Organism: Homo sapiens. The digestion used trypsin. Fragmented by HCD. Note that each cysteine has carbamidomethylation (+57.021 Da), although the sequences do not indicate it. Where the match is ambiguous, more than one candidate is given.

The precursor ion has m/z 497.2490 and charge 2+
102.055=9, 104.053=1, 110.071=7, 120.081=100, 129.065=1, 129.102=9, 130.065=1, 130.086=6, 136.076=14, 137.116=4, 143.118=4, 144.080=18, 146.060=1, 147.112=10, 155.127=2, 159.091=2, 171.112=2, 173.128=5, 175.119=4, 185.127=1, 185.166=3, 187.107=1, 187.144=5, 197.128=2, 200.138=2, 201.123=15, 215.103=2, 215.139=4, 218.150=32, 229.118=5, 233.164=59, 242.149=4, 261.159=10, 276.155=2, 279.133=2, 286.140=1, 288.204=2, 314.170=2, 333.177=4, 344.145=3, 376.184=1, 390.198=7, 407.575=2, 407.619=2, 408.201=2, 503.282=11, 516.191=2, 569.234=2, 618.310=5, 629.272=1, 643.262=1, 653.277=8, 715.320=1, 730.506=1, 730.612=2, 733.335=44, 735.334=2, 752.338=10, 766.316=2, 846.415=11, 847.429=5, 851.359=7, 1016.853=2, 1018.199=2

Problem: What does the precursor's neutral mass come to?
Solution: 992.483 Da, obtained as 2 × (m/z − 1.00728).

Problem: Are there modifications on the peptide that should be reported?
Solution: Yes: deamidation on N7.

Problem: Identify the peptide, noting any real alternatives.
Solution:
* FLDDLGN[Deamidated]AK (99%)

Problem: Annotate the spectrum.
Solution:
120.081,Imm-F
129.102,y1-H2O
130.086,y1-NH3
143.118,internal LG-CO
147.112,y1
171.112,internal LG
200.138,y2-H2O
201.123,y2-NH3
218.150,y2
229.118,internal LD
233.164,a2
261.159,b2
286.140,internal DLG
333.177,y3
344.145,internal LDD
376.184,b3
390.198,y4
503.282,y5
618.310,y6
715.320,y7-H2O
733.335,y7
846.415,y8

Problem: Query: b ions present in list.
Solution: b2 and b3.

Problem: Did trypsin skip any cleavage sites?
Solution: No.

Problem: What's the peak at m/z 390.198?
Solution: That's y4 at m/z 390.198, in other words the last 4 residues (GNAK), charge 1+.